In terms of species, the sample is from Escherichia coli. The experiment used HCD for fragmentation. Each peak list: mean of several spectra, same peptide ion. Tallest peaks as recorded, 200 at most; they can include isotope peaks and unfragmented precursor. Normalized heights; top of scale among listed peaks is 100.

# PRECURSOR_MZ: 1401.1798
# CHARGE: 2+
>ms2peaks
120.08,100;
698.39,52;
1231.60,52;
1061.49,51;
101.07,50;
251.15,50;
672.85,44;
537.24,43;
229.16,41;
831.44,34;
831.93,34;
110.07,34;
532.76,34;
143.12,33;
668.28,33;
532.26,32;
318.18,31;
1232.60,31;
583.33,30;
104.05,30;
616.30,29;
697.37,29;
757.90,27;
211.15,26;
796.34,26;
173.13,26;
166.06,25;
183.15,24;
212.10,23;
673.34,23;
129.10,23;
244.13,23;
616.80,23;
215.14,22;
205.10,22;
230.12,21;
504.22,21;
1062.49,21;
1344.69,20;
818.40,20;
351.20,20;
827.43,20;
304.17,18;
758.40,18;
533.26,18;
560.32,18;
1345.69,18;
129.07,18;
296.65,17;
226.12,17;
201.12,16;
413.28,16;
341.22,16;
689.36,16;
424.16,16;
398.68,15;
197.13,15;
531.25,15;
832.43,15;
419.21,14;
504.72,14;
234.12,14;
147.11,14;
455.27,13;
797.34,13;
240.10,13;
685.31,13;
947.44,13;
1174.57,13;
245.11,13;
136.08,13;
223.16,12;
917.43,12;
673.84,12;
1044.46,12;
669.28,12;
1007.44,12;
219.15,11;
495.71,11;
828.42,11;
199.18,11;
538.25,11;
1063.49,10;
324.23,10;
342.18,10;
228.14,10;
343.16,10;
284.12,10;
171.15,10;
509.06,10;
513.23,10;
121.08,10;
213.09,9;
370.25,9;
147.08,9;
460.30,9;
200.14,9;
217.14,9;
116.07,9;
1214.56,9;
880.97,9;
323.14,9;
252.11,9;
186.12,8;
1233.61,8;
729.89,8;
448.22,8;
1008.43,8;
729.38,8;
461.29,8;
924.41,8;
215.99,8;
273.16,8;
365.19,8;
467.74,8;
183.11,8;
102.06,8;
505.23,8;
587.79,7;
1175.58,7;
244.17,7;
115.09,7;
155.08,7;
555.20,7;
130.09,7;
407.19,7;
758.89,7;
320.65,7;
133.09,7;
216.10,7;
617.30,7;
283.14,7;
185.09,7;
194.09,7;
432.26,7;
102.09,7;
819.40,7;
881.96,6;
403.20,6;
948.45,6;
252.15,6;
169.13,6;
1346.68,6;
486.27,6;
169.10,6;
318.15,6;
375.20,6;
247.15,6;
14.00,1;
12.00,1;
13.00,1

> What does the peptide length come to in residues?
Length: 24 residues.

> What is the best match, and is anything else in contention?
IHNGDM[+15.9949]QQTVFGILGINEEEQREK
P(correct): 99%
Other contenders: none close

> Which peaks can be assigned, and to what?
[(120.08, "Imm-F"), (1231.60, "y10+"), (1061.49, "y8+"), (101.07, "Imm-Q"), (251.15, "b2+"), (537.24, "b5+"), (831.44, "y14++"), (831.93, "y14++ M+1"), (110.07, "Imm-H"), (318.18, "internal-FGI"), (1232.60, "y10+ M+1"), (104.05, "Imm-M"), (757.90, "y13++"), (129.10, "y1-H2O+"), (1062.49, "y8+ M+1"), (1344.69, "y11+"), (818.40, "y6+"), (304.17, "internal-VFG"), (758.40, "y13++ M+1"), (560.32, "y4+"), (1345.69, "y11+ M+1"), (341.22, "internal-GILG"), (689.36, "y5+"), (424.16, "internal-HNGD"), (832.43, "y14++ M+2"), (147.11, "y1+"), (947.44, "y7+"), (1174.57, "y9+"), (223.16, "a2+"), (1044.46, "y8-NH3+"), (538.25, "b5+ M+1"), (1063.49, "y8+ M+2"), (121.08, "Imm-F M+1"), (1214.56, "y10-NH3+"), (880.97, "y15++"), (1233.61, "y10+ M+2"), (729.89, "y12++ M+1"), (729.38, "y12++"), (365.19, "b3+"), (102.06, "Imm-E"), (1175.58, "y9+ M+1"), (130.09, "y1-NH3+"), (758.89, "y13++ M+2"), (432.26, "y3+"), (819.40, "y6+ M+1"), (948.45, "y7+ M+1"), (252.15, "b2+ M+1"), (1346.68, "y11+ M+2")]

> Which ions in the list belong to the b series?
b2, b3 and b5.

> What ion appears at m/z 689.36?
Assignment for m/z 689.36: y5+, i.e. the last 5 residues (EQREK), charge 1+.

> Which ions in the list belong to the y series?
y1, y3, y4, y5, y6, y7, y8, y9, y10, y11, y12, y13, y14 and y15.

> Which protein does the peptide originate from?
Aspartate--tRNA ligase (aspS, P21889), residues 490 to 513.